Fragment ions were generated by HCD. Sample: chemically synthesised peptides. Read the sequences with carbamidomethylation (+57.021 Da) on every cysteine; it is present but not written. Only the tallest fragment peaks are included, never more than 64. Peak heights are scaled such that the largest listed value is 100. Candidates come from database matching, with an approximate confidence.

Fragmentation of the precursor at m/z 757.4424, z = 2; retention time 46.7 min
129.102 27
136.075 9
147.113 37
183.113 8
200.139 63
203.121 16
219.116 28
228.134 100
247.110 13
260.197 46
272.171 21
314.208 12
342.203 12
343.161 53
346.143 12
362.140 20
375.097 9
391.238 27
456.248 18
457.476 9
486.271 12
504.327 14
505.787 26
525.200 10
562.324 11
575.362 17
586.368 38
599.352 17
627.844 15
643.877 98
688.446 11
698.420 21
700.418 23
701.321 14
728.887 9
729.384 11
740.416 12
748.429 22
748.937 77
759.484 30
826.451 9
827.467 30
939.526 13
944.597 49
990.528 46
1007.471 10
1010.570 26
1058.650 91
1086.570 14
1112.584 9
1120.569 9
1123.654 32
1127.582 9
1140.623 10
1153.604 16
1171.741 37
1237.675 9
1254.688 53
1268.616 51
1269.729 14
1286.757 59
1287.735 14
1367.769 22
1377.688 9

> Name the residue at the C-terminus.
K = lysine.

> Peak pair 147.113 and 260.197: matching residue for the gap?
That is a gap of 113.084, so it matches leucine or isoleucine (L/I) (residue mass 113.084).

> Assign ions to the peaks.
129.102 is y1-H2O+, 147.113 is y1+, 200.139 is a2+, 228.134 is b2+, 260.197 is y2+, 342.203 is internal LDI, 343.161 is b3+, 391.238 is y3+, 456.248 is b4+, 504.327 is y4+, 505.787 is b10++, 562.324 is b11++, 575.362 is y5+, 586.368 is y11++, 627.844 is b12++, 643.877 is y12++, 688.446 is y6+, 700.418 is y13++, 748.429 is p-H2O++, 748.937 is p-NH3++, 759.484 is y7+, 826.451 is b8+, 939.526 is b9+, 944.597 is y9+, 1010.570 is b10+, 1058.650 is y10+, 1123.654 is b11+, 1171.741 is y11+, 1237.675 is b12-NH3+, 1254.688 is b12+, 1269.729 is y12-NH3+, 1286.757 is y12+, 1367.769 is b13+

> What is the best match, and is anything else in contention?
  NLDINGKALALMIK, 99%

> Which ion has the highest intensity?
m/z 228.134 = b2+; the first 2 residues (NL), charge 1+.

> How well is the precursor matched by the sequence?
A theoretical m/z of 757.4422 puts the error at +0.3 ppm.

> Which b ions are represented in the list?
b2, b3, b4, b8, b9, b10, b11, b12 and b13.